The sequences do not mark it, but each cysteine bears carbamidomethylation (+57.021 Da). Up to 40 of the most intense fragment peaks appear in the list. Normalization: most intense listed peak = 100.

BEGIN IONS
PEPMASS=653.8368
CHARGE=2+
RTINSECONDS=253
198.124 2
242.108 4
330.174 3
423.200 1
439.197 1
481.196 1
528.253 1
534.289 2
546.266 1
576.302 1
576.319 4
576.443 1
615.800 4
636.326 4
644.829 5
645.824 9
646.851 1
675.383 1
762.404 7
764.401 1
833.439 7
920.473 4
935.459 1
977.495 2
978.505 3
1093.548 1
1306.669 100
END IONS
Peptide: SKNGSASVSSVQR, probability 0.99
Modifications: none; Elemental formula: C51H91N19O21; Precursor mass error: -3.6 ppm; Share of listed intensity explained: 20%; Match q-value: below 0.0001; Protein match: Starch-binding associating with outer membrane (SAMN05444388_11738, A0A1M5VFK1); Location: 335-347; Organism: Flavobacterium johnsoniae
Assigned peaks:
- y5, 576.302
- y6, 675.383
- y7, 762.404
- y8, 833.439
- y9, 920.473
- y10, 977.495
- y11^2, 546.266
- b3, 330.174
- b2-H2O, 198.124
- prec-H2O^2, 644.829

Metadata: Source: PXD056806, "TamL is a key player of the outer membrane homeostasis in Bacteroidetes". Sample: Flavobacterium johnsoniae. Recorded for this sample: medium: CYE medium. The peptides result from digestion with trypsin. Run on timsTOF Pro.